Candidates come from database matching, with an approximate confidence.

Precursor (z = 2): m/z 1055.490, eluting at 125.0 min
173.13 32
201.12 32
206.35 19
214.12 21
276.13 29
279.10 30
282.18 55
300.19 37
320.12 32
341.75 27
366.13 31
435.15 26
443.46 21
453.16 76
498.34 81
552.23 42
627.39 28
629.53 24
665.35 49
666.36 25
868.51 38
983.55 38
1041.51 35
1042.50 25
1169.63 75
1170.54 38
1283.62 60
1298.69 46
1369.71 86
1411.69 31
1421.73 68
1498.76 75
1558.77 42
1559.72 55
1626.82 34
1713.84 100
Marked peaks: b3-H2O+ 320.12, internal SYD 366.13, b4-H2O+ 435.15, b4+ 453.16, b5+ 552.23, y6+ 665.35, y9+ 1041.51, y10+ 1170.54, y11+ 1283.62, y12+ 1411.69, y13+ 1558.77
Candidate: SSYDVFQLEFNDGAYNIK (90%)
Calculated monoisotopic mass: 2108.9691 Da; Matched intensity: 30%; Backbone bonds with an ion: 7 of 17; Source protein: Fascin (FSCN1, Q16658); Protein's organism: Homo sapiens; Observed mass: 2108.965 Da

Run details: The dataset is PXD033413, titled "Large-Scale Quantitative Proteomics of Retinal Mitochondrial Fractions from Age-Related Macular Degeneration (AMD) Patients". The sample comes from Homo sapiens. Label-free quantitative proteomics of organelle (mitochondria)-enriched fractions of retinal pigment epithelium from human donor eyes, comparing donors without AMD (Minnesota Grading System stage 1) with donors with early AMD (stage 2). The aim is to find dysregulation of the RPE mitochondrial proteome during the transition from healthy aging to early AMD. Conditions of this sample: material: retinal pigment epithelium, organelle-enriched fraction; clinical group: early AMD (Minnesota Grading System stage 2). Protein cleavage by trypsin. MS used: Orbitrap Fusion Lumos.